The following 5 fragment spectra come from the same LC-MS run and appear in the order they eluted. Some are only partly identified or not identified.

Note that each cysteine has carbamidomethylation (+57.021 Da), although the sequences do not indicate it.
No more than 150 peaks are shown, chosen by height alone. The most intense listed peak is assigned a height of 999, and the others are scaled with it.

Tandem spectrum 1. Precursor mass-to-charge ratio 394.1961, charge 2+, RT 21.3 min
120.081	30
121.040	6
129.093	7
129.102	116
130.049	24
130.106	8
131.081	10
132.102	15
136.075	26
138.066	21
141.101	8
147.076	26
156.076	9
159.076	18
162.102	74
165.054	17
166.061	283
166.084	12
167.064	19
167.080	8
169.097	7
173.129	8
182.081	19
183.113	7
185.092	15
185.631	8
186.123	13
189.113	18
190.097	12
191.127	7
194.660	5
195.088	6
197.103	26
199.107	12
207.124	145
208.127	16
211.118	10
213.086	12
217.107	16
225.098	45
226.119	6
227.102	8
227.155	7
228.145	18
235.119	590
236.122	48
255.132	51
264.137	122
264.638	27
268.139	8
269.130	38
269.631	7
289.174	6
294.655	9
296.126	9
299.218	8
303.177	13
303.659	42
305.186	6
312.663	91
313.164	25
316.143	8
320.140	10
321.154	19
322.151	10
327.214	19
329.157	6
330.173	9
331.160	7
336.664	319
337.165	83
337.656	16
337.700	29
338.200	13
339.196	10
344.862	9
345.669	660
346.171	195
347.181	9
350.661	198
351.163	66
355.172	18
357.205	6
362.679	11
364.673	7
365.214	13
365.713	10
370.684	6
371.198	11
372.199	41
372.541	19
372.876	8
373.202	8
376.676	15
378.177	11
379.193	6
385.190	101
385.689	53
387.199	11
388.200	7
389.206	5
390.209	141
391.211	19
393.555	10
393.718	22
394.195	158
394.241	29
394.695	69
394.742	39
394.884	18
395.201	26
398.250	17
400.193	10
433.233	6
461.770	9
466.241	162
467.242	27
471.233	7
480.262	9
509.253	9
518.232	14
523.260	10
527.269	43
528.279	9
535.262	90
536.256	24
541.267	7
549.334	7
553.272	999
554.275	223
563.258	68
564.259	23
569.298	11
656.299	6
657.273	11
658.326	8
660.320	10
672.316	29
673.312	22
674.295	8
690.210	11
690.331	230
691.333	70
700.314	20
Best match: no confident match

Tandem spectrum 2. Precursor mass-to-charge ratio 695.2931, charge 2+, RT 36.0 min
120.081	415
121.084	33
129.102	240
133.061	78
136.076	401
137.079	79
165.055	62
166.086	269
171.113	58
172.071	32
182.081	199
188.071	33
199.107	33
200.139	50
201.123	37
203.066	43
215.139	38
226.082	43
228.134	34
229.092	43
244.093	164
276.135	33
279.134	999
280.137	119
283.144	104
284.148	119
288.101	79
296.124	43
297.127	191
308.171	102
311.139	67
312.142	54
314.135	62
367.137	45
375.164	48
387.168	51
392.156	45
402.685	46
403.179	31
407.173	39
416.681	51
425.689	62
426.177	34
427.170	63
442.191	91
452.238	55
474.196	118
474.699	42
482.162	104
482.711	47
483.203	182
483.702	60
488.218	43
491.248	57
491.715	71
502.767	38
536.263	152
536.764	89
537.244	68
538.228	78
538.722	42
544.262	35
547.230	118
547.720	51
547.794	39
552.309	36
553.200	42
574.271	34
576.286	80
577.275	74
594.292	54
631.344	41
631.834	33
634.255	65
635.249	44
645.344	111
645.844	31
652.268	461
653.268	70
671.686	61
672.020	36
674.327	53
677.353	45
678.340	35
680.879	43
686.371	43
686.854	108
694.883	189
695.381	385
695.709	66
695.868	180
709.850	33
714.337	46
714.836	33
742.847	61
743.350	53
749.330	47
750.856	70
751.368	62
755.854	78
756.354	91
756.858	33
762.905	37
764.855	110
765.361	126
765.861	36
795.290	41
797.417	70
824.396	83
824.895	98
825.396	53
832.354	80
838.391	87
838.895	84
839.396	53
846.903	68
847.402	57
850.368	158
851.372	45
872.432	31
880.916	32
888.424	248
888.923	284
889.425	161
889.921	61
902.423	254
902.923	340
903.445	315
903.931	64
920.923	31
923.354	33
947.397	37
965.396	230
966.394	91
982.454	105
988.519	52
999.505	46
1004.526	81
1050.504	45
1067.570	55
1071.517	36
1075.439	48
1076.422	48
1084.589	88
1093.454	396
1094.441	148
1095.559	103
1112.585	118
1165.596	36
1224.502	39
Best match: VAHNDDPTDQMF
Estimated probability: 99%
Formula: C58H84N16O22S
Peaks accounted for: 120.081 = imm F, 121.084 = imm F+i, 166.086 = y1, 171.113 = b2, 296.124 = int DPT-H2O, 297.127 = y2, 308.171 = b3, 314.135 = int DPT, 367.137 = int HND, 375.164 = b7^2, 407.173 = y3-H2O, 416.681 = b8-H2O^2, 425.689 = b8^2, 442.191 = int PTDQ, 474.196 = b9-H2O^2, 474.699 = b9-H2O^2+i, 482.162 = int HNDD, 483.203 = b9^2, 483.702 = b9^2+i, 537.244 = b5, 538.228 = b10-H2O^2, 538.722 = b10-NH3^2, 547.230 = b10^2, 634.255 = b6-H2O, 635.249 = b6-NH3, 652.268 = b6, 653.268 = b6+i, 832.354 = b8-H2O, 850.368 = b8, 851.372 = b8+i, 965.396 = b9, 966.394 = b9+i, 1075.439 = b10-H2O, 1076.422 = b10-NH3, 1093.454 = b10, 1224.502 = b11

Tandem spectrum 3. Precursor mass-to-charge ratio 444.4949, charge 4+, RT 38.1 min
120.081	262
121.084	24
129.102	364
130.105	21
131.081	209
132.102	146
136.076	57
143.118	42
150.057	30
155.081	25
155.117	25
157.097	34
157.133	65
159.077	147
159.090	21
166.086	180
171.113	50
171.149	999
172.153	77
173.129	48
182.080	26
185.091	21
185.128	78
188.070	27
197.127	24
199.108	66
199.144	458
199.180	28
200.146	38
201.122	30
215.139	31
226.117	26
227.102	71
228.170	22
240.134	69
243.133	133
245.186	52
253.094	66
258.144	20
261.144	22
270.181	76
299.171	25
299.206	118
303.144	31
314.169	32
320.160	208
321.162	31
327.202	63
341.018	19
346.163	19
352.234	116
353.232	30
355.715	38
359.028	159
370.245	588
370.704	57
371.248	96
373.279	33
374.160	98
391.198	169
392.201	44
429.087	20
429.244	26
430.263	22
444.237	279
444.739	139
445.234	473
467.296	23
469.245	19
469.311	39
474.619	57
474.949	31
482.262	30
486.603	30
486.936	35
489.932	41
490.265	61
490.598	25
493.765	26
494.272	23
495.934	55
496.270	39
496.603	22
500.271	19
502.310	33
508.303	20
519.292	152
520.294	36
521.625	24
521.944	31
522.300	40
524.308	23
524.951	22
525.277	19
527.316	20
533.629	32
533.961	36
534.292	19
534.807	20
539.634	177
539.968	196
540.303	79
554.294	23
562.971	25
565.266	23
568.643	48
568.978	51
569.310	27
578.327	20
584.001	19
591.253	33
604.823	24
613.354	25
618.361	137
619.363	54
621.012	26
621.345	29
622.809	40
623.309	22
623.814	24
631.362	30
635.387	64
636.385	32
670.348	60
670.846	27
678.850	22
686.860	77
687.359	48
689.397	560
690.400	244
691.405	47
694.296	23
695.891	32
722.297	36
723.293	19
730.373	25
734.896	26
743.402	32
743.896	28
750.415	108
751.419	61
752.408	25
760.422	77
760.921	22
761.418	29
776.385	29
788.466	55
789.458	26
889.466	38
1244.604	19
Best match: ASPENKKLFEEEKLL
Estimated probability: 90%
Formula: C80H131N19O26
Peaks accounted for: 120.081 = imm F, 121.084 = imm F+i, 131.081 = a2, 132.102 = y1, 159.077 = b2, 245.186 = y2, 373.279 = y3, 539.634 = y13^3, 539.968 = y13^3+i, 540.303 = y13^3+2i, 568.643 = y14^3, 568.978 = y14^3+i, 569.310 = y14^3+2i, 613.354 = y5-H2O, 631.362 = y5, 695.891 = y11^2, 760.422 = y6, 889.466 = y7-H2O

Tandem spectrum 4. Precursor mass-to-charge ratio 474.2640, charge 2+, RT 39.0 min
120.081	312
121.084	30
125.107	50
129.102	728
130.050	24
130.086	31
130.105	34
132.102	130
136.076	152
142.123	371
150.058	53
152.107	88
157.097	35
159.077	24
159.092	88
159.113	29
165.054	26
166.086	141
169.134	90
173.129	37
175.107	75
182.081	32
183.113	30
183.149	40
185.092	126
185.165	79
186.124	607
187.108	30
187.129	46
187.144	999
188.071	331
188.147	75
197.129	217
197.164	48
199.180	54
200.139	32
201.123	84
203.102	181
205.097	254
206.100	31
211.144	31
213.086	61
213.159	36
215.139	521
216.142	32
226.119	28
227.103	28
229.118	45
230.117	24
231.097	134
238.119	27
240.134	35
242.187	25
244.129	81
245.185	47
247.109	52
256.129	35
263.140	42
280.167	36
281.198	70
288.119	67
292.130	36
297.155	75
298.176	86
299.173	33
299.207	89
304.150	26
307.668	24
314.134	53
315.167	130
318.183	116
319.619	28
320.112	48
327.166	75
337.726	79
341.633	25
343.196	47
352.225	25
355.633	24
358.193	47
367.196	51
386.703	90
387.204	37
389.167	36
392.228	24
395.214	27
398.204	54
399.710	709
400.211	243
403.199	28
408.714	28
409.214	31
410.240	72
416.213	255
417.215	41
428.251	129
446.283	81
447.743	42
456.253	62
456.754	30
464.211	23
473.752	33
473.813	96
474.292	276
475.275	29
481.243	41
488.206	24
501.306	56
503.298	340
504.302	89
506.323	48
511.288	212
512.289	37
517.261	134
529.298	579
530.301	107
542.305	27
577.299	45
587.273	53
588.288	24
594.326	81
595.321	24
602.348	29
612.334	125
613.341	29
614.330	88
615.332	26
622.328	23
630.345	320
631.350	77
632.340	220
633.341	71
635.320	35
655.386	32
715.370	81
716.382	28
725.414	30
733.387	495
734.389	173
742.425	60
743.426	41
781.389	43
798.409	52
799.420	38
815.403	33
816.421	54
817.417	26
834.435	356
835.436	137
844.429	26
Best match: ITTEGKLW
Estimated probability: 99%
Formula: C44H70N10O13
Peaks accounted for: 159.092 = imm W, 187.144 = a2, 188.147 = a2+i, 197.129 = b2-H2O, 205.097 = y1, 206.100 = y1+i, 215.139 = b2, 216.142 = b2+i, 288.119 = int TEG, 297.155 = int EGK-H2O, 298.176 = b3-H2O, 299.207 = int GKL, 307.668 = y5-H2O^2, 315.167 = int EGK, 318.183 = y2, 358.193 = y6-H2O^2, 367.196 = y6^2, 389.167 = int TTEG, 408.714 = y7-H2O^2, 416.213 = int TEGK, 417.215 = int TEGK+i, 428.251 = int EGKL, 503.298 = y4, 504.302 = y4+i, 602.348 = a6, 612.334 = b6-H2O, 613.341 = b6-H2O+i, 614.330 = y5-H2O, 615.332 = y5-H2O+i, 630.345 = b6, 631.350 = b6+i, 632.340 = y5, 633.341 = y5+i, 715.370 = y6-H2O, 725.414 = b7-H2O, 733.387 = y6, 734.389 = y6+i, 816.421 = y7-H2O, 817.417 = y7-H2O+i, 834.435 = y7, 835.436 = y7+i

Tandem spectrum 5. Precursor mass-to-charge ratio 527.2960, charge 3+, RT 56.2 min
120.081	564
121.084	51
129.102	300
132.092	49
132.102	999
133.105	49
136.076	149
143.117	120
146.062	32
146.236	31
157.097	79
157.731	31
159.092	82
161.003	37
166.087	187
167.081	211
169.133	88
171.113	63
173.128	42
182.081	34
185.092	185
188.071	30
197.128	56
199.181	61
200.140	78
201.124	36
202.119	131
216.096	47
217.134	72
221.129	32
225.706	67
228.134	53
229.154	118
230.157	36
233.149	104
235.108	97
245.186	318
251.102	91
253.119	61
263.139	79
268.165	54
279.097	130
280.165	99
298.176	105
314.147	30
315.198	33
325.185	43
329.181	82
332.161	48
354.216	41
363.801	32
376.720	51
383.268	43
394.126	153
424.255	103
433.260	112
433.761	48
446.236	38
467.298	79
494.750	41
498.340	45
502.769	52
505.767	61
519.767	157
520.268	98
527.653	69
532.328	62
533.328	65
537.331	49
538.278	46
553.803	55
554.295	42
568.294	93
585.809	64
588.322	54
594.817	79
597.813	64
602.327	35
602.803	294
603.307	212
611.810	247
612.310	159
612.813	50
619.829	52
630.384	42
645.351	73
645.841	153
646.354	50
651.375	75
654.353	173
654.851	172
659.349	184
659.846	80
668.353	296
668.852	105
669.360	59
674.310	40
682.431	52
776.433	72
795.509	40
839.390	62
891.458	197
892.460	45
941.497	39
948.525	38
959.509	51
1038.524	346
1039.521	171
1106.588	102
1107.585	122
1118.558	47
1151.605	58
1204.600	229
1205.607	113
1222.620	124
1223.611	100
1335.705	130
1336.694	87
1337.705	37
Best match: AKKGIDYDFPSLIL
Estimated probability: 99%
Formula: C75H118N16O21
Peaks accounted for: 120.081 = imm F, 121.084 = imm F+i, 132.102 = y1, 133.105 = y1+i, 136.076 = imm Y, 143.117 = int GI-CO, 157.097 = int PS-CO, 167.081 = int PS-H2O, 171.113 = int GI, 173.128 = int SL-CO, 185.092 = int PS, 200.140 = b2, 201.124 = int SL, 245.186 = y2, 251.102 = int DY-CO, 279.097 = int DY, 280.165 = int PSL-H2O, 298.176 = int PSL, 332.161 = int FPS, 394.126 = int DYD, 446.236 = b8^2, 498.340 = b5, 519.767 = b9^2, 520.268 = b9^2+i, 568.294 = b10^2, 602.803 = b11-H2O^2, 603.307 = b11-H2O^2+i, 611.810 = b11^2, 612.310 = b11^2+i, 612.813 = b11^2+2i, 659.349 = b12-H2O^2, 659.846 = b12-H2O^2+i, 668.353 = b12^2, 668.852 = b12^2+i, 776.433 = b7, 891.458 = b8, 892.460 = b8+i, 1038.524 = b9, 1039.521 = b9+i, 1118.558 = b10-NH3, 1204.600 = b11-H2O, 1205.607 = b11-H2O+i, 1222.620 = b11, 1335.705 = b12

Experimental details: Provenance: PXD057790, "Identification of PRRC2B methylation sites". The sample originates from Homo sapiens. For digestion, chymotrypsin was used. Note that the data were acquired on Q Exactive with HCD fragmentation.